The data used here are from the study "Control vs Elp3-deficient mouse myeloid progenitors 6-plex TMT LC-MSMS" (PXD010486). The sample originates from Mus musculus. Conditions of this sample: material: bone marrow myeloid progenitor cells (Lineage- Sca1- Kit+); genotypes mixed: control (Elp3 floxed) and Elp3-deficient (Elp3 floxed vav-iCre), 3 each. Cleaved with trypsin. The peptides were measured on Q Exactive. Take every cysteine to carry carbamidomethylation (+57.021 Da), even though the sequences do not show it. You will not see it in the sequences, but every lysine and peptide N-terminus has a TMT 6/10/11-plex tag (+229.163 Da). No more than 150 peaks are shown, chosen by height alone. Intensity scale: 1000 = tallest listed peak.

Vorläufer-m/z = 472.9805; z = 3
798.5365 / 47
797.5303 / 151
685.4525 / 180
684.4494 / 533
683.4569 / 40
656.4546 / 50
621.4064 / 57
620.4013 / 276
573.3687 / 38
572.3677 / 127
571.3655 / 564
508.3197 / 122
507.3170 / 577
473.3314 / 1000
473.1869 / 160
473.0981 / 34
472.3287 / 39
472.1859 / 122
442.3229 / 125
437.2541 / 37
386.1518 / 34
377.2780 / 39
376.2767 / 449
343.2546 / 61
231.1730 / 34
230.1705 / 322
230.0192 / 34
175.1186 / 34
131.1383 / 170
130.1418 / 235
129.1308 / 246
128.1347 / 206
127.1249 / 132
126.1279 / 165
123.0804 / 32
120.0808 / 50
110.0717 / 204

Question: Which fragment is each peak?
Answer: 376.2767 is y1; 507.3170 is y2; 620.4013 is y3; 343.2546 is b1; 442.3229 is b2; 571.3655 is b3; 684.4494 is b4; 797.5303 is b5; 656.4546 is a4; 230.1705 is intact tag; 126.1279 is reporter ion; 127.1249 is reporter ion; 128.1347 is reporter ion; 129.1308 is reporter ion; 130.1418 is reporter ion; 131.1383 is reporter ion; 231.1730 is intact tag iso1; 377.2780 is y1 iso1; 508.3197 is y2 iso1; 572.3677 is b3 iso1; 573.3687 is b3 iso2; 621.4064 is y3 iso1; 685.4525 is b4 iso1; 798.5365 is b5 iso1

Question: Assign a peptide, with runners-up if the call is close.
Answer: {"IVEILLMK": "very high"}

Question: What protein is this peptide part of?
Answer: RNA binding motif protein, X-linked-like-1 (Rbmxl1, Q91VM5), residues 34 to 41; it is shared, with other genes numbering 1.

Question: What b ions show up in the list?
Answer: b1, b2, b3, b4 and b5.

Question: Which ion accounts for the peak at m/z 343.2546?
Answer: Ion b1 is the peak at m/z 343.2546: the first residue (I), charge 1+.